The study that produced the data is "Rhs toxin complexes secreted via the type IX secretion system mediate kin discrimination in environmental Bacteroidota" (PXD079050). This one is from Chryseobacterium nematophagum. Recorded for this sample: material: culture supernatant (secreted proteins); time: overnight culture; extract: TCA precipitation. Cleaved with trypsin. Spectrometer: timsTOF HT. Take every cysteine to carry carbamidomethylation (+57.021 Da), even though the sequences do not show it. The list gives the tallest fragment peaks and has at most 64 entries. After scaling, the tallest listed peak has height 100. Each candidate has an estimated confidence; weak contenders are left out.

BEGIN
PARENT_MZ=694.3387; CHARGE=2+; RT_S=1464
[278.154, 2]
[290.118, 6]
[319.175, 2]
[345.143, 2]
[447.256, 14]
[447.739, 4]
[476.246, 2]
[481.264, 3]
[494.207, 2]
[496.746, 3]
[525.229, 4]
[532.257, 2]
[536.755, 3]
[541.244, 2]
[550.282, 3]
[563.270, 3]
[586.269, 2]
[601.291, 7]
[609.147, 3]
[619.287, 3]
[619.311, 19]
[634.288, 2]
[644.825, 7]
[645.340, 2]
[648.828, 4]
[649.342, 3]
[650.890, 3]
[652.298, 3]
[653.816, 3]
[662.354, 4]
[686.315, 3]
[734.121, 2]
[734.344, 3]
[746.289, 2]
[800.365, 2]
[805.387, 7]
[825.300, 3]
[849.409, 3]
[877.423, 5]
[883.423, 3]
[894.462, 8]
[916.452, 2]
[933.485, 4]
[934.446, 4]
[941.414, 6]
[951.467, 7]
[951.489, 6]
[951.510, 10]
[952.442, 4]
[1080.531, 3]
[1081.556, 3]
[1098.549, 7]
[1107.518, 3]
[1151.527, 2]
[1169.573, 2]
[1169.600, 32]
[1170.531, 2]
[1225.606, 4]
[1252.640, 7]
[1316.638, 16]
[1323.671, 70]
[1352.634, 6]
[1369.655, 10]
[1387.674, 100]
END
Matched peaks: 447.256 [y4]; 619.311 [y6 +GD]; 894.462 [y8 +FK]; 447.739 [y8(2+)]; 951.489 [y9 +G]; 476.246 [y9(2+)]; 1098.549 [y10 +F]; 1169.600 [y11 +A]; 1316.638 [y12 +M[Oxidation]]; 290.118 [b3 +AM[Oxidation]A]; 494.207 [b5 +FG]; 941.414 [b9]; 1170.531 [b11 +TQ]; 601.291 [y6-H2O]; 933.485 [y9-H2O]; 934.446 [y9-NH3]; 1080.531 [y10-H2O]; 1252.640 [y12-CH4SO]; 877.423 [b9-CH4SO]; 1387.674 [precursor]; 345.143 [int(DTQ)]
Interpretation: AM[Oxidation]AFGFKGDTQAK
Chance of being right: 0.99
Elemental formula: C61H94N16O19S
Matched intensity: 54%
Species: Chryseobacterium nematophagum
Measured neutral mass: 1386.663 Da